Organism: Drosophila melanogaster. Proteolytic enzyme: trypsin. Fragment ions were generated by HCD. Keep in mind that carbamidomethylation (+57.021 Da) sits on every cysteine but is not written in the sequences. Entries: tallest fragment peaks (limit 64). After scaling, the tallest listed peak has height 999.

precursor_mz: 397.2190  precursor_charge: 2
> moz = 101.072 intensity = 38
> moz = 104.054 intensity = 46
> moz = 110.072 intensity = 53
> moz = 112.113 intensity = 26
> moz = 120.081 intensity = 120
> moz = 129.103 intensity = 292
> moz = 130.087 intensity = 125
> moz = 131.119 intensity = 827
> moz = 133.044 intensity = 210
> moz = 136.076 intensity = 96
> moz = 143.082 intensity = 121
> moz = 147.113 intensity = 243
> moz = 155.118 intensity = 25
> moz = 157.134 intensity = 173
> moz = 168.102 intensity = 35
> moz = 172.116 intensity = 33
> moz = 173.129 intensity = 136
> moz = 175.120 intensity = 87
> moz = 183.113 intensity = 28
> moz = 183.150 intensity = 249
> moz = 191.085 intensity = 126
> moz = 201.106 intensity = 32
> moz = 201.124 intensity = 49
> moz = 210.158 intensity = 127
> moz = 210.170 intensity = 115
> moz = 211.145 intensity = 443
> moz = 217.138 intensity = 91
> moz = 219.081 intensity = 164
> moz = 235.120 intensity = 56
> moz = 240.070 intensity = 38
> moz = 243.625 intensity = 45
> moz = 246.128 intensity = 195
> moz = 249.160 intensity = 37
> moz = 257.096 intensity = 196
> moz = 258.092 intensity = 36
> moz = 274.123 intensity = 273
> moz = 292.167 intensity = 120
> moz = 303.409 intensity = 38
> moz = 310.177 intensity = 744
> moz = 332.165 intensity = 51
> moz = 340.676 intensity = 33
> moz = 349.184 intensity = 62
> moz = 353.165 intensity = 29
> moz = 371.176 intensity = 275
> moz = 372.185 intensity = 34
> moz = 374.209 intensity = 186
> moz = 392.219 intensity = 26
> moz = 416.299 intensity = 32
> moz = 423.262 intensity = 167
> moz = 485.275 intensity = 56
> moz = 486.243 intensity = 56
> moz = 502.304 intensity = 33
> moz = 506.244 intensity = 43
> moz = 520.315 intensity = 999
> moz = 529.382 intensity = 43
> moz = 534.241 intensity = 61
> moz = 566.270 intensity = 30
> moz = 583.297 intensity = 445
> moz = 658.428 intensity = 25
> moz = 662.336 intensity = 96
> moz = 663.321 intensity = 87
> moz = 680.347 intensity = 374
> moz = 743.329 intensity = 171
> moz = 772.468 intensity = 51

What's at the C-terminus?
Lysine (K).

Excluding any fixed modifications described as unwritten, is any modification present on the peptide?
None.

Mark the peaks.
147.113 y1, 423.262 y3, 520.315 y4, 274.123 b3, 371.176 b4, 534.241 b5, 129.103 y1-18, 130.087 y1-17, 502.304 y4-18, 353.165 b4-18, 246.128 a3, 506.244 a5, 374.209 PYL internal, 104.054 Imm-M, 136.076 Imm-Y

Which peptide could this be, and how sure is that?
AMAPYLK, probability 85%
Apparently also in the isolation window: LSMLCPHSSR, charge 3, m/z 396.53; its peaks: 175.120 y1, 201.124 b2, 332.165 b3, 349.184 y3, 486.243 y4, 583.297 y5, 743.329 y6